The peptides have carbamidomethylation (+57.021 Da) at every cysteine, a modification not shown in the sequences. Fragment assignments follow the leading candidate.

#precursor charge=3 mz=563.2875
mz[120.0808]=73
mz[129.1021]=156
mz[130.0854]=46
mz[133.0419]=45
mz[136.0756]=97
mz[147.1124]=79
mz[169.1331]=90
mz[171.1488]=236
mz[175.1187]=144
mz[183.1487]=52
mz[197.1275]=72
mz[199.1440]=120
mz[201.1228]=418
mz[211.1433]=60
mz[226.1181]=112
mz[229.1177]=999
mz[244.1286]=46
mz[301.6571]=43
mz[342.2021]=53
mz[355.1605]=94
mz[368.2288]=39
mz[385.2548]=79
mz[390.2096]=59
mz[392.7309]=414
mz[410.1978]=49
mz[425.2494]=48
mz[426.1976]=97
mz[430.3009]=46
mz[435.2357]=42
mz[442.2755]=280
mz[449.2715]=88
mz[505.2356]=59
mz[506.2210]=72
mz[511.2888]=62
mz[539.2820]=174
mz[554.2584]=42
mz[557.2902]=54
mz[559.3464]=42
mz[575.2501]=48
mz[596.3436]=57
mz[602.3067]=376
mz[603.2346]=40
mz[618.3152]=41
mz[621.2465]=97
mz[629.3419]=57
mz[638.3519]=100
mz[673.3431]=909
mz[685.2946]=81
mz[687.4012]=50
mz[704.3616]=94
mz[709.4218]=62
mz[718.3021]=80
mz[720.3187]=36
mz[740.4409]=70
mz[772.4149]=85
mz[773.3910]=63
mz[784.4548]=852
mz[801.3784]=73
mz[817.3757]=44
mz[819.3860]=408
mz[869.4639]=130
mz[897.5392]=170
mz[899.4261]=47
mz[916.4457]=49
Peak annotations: immonium F 120.0808, immonium C(cam) 133.0419, a2 171.1488, y1 175.1187, b2 199.1440, y5 2+ 301.6571, y3-NH3 368.2288, y3 385.2548, b7 2+ 410.1978, y4-NH3 425.2494, y8 2+ 435.2357, y4 442.2755, internal DKDF 506.2210, b5-H2O 539.2820, b5 557.2902, y5 602.3067, y6 673.3431, b6 704.3616, y7 772.4149, b7-H2O 801.3784, b7 819.3860, y8 869.4639, b8 916.4457
Best hit: VVDKDFDPVACGPIR
Confidence: 0.99
Chemical formula: C74H118N20O23S
Intensity explained: 41%
Bond coverage: 10 of 14
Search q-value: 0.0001
Organism: Toxoplasma gondii

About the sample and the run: Derived from Toxoplasma gondii GT1. Toxoplasma gondii tachyzoites with the rhoptry kinase RON13 knocked down were compared with parental parasites. RON4 was immunoprecipitated and analysed by mass spectrometry to study the RON complex. The study aims to show how RON13 affects phosphorylation and invasion. Proteins were cut into peptides with trypsin. The mass spectrometer was Q Exactive Plus.